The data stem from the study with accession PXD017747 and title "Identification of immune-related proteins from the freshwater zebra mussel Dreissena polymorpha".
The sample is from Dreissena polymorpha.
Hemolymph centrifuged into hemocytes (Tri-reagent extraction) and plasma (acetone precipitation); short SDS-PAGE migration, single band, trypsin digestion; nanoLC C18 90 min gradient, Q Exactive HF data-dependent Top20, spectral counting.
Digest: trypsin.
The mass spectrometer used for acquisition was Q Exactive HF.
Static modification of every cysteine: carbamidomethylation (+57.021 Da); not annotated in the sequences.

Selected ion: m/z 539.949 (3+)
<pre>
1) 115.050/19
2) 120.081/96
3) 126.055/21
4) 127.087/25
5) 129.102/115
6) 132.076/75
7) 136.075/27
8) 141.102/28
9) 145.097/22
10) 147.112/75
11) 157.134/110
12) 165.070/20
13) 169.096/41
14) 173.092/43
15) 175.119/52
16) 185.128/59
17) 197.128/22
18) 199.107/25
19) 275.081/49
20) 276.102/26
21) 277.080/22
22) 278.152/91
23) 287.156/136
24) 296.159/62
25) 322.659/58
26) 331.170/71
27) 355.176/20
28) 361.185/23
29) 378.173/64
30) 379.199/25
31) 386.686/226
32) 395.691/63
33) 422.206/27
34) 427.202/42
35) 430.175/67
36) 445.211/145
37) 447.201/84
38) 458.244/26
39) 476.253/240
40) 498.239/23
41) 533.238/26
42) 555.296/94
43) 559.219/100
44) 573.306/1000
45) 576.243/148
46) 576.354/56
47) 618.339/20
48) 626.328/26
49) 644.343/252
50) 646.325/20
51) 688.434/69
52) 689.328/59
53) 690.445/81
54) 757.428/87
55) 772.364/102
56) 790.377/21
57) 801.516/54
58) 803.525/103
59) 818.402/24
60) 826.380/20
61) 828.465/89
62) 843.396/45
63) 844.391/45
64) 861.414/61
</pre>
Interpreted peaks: 147.11 [y1]; 278.15 [y2]; 379.20 [y3]; 476.25 [y4]; 573.31 [y5]; 287.16 [y5^2]; 644.34 [y6]; 757.43 [y7]; 828.47 [y8]; 276.10 [b2]; 447.20 [b3]; 576.24 [b4]; 689.33 [b5]; 790.38 [b6]; 395.69 [b6^2]; 861.41 [b7]; 129.10 [y1-H2O]; 361.19 [y3-H2O]; 458.24 [y4-H2O]; 555.30 [y5-H2O]; 626.33 [y6-H2O]; 430.18 [b3-NH3]; 559.22 [b4-NH3]; 772.36 [b6-H2O]; 386.69 [b6-H2O^2]; 843.40 [b7-H2O]; 844.39 [b7-NH3]; 422.21 [b7-H2O^2]; 141.10 [int. AP-CO]; 145.10 [int. TA-CO]; 157.13 [int. AL-CO]; 169.10 [int. AP]; 173.09 [int. TA]; 185.13 [int. AL]; 199.11 [int. PT]; 296.16 [int. PPT]; 427.20 [int. PPTM]
Proposed peptide: M[+15.9949]QK[+43.0058]EITALAPPTMK
Estimated probability: 85%
Not ruled out: none close
Mods: oxidation on M1 and carbamylation on K3; Share of listed intensity explained: 75%; Cleavages seen: 12 of 13; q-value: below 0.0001; Measured neutral mass: 1616.825 Da